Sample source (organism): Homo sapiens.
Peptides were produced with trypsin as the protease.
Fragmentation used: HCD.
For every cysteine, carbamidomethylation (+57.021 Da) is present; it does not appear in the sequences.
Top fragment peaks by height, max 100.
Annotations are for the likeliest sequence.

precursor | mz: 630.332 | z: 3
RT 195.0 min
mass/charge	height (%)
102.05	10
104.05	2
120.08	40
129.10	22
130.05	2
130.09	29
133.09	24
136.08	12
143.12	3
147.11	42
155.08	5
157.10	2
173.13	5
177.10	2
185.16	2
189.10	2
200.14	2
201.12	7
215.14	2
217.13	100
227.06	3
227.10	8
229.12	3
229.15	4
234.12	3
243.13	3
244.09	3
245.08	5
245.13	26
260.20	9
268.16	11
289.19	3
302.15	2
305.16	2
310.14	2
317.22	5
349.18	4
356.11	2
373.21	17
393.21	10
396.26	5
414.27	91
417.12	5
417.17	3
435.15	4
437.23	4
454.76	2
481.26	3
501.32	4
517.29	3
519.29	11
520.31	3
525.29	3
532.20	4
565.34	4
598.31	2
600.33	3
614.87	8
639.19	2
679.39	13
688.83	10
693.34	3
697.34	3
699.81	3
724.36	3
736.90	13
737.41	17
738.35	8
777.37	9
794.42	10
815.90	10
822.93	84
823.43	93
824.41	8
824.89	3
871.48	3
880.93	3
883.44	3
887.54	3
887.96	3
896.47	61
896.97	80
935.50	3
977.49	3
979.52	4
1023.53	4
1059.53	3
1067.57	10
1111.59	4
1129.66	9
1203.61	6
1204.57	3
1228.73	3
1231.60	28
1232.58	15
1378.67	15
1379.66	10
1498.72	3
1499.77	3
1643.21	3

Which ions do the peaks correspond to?
147.11 [y1], 260.20 [y2], 317.22 [y3], 414.27 [y4], 887.54 [y8], 1129.66 [y10], 565.34 [y10^2], 1228.73 [y11], 614.87 [y11^2], 679.39 [y12^2], 736.90 [y13^2], 794.42 [y14^2], 822.93 [y15^2], 896.47 [y16^2], 245.13 [b2], 302.15 [b3], 417.17 [b4], 532.20 [b5], 688.83 [b12^2], 738.35 [b13^2], 129.10 [y1-18], 130.09 [y1-17], 396.26 [y4-18], 887.96 [y16-17^2], 217.13 [a2], 155.08 [int. PG], 201.12 [int. EV-28], 215.14 [int. EL-28], 227.06 [int. DE-18], 229.12 [int. EV], 243.13 [int. EL], 245.08 [int. DE], 268.16 [int. AVP], 417.12 [int. GDDE], 435.15 [int. FGDD], 102.05 [immonium E], 120.08 [immonium F], 737.41 [y13^2 iso1], 823.43 [y15^2 iso1], 896.97 [y16^2 iso1]

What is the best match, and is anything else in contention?
1. PFGDDEVELFRAVPGLK - 99%

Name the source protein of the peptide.
Tetratricopeptide repeat protein 39A (TTC39A, Q5SRH9), residues 408 to 424.

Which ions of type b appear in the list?
b2, b3, b4, b5, b12 and b13.

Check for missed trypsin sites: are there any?
After R11; 1 in total.

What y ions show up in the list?
y1, y2, y3, y4, y8, y10, y11, y12, y13, y14, y15 and y16.